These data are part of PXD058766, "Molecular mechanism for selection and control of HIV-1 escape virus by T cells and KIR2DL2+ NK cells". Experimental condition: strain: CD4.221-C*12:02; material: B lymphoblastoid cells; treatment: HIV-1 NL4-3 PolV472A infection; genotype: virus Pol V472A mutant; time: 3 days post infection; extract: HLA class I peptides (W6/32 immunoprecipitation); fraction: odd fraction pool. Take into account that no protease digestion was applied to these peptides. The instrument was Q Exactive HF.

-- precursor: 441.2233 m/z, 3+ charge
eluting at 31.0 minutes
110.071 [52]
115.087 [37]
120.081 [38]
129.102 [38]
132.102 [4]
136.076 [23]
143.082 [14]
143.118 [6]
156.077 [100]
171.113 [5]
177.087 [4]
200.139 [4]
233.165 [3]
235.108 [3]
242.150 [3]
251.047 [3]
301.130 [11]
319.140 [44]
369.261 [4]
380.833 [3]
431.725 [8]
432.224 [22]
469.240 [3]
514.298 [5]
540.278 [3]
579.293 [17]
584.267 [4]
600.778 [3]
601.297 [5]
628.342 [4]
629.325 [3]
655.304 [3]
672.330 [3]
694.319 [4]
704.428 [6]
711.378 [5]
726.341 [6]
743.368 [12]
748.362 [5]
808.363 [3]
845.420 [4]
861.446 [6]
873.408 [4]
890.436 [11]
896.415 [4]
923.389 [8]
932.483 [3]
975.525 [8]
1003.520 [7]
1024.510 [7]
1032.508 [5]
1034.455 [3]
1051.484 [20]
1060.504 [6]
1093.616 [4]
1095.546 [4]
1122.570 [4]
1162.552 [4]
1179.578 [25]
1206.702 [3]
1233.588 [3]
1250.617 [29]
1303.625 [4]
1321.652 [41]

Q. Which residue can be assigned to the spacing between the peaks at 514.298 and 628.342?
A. Gap 114.044: asparagine (N), residue mass 114.043.

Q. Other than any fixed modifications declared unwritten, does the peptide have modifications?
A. Modifications to report: none.

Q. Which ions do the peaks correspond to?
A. y1 at 156.077 | y2 at 319.140 | y3 at 432.224 | y4 at 579.293 | y5 at 694.319 | y6 at 808.363 | y7 at 923.389 | y8 at 1051.484 | y9 at 1179.578 | y10 at 1250.617 | b2 at 143.082 | b4++ at 200.139 | b5 at 514.298 | b6 at 628.342 | b7 at 743.368 | b8 at 890.436 | b9 at 1003.520 | y2-H2O at 301.130 | y8-NH3 at 1034.455 | y9-NH3 at 1162.552 | y10-NH3 at 1233.588 | b7-NH3 at 726.341 | b8-NH3 at 873.408 | a2 at 115.087 | a9 at 975.525 | parent at 1321.652 | immonium H at 110.071 | immonium F at 120.081 | immonium Y at 136.076

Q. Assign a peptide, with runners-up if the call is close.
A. AAKKDNDFIYH (99%)

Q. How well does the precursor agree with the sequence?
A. A theoretical m/z of 441.2227 puts the error at +1.4 ppm.

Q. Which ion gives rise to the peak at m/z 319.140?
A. The ion y2 gives the peak at m/z 319.140; it corresponds to the last 2 residues (YH), charge 1+.

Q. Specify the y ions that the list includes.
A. y1, y2, y3, y4, y5, y6, y7, y8, y9 and y10.

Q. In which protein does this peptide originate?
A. Programmed cell death 6-interacting protein (PDCD6IP, Q8WUM4, Homo sapiens), residues 310 to 320.